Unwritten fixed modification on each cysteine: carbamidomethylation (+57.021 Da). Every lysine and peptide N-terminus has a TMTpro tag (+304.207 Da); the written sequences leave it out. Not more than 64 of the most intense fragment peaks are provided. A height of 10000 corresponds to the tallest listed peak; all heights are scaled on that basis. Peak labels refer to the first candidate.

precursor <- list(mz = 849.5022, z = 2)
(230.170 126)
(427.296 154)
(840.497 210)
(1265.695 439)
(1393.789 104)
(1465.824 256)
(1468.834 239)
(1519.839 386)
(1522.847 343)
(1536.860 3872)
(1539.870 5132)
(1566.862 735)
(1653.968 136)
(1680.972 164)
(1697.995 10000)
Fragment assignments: [(840.497, "parent-H2O^2"), (1697.995, "parent")]
Assignment: STGKENK + a sodium ion in place of a proton (+21.982 Da) (site open)
Match probability: 40%
Other contenders: something else 60%
Observed mass: 1696.990 Da

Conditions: The sample was sourced from Rattus norvegicus. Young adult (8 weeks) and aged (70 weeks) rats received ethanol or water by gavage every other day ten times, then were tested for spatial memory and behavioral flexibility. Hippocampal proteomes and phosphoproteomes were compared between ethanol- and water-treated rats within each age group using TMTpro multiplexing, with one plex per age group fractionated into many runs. Experimental condition: material: hippocampus; time: aged (70 weeks old at start); tmt mix: ethanol gavage and water gavage rats; fraction: 10. Protease for the digest: trypsin. The instrument was Q Exactive HF.